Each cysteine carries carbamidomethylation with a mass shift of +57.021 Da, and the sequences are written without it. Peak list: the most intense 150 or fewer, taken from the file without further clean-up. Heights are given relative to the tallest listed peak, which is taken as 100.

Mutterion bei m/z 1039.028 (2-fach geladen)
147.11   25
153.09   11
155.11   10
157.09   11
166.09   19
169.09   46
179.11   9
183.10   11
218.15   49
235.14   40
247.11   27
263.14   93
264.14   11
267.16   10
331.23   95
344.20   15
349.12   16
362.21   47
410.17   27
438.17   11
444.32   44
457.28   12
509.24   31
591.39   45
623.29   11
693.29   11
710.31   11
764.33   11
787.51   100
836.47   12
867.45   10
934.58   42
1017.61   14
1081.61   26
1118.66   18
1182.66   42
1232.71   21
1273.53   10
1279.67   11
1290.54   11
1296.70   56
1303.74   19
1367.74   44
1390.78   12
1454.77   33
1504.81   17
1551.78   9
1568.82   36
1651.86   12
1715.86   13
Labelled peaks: y1 at 147.11, y2 at 218.15, a2 at 235.14, int. VM(+15.99) at 247.11, b2 at 263.14, b2 M+1 at 264.14, y3 at 331.23, b3-H2O at 344.20, int. M(+15.99)NS at 349.12, b3 at 362.21, int. YVM(+15.99) at 410.17, y4 at 444.32, int. PVFI at 457.28, b4 at 509.24, y5 at 591.39, b5 at 623.29, b6-NH3 at 693.29, b6 at 710.31, b7-NH3 at 764.33, y7 at 787.51, y8 at 934.58, y9-CH4SO at 1017.61, y9 at 1081.61, y10-CH4SO at 1118.66, y10 at 1182.66, y11-CH4SO at 1232.71, b11-NH3 at 1273.53, y11-NH3 at 1279.67, b11 at 1290.54, y11 at 1296.70, y12-CH4SO at 1303.74, y12 at 1367.74, y13-CH4SO at 1390.78, y13 at 1454.77, y14-CH4SO at 1504.81, y14-NH3 at 1551.78, y14 at 1568.82, y15-CH4SO at 1651.86, y15 at 1715.86
Putative IDs:
- VYVM(+15.99)NSANTM(+15.99)FPVFILAK: confident, 99%
Mods: oxidation on M4 and oxidation on M10
Formula: C96H149N21O26S2
Explained intensity: 88%
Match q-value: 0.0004
Protein match: Vitellogenin-A1 (LOC108714181, A0A1L8GLM1)
Protein positions: 650-667
Organism: Xenopus laevis
Measured neutral mass: 2076.041 Da
Stretches of unproven order: V1-Y2, P12-V13

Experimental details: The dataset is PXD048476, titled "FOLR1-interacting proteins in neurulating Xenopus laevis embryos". Derived from Xenopus laevis. Enzyme used for proteolysis: trypsin. The spectra were recorded on Q Exactive.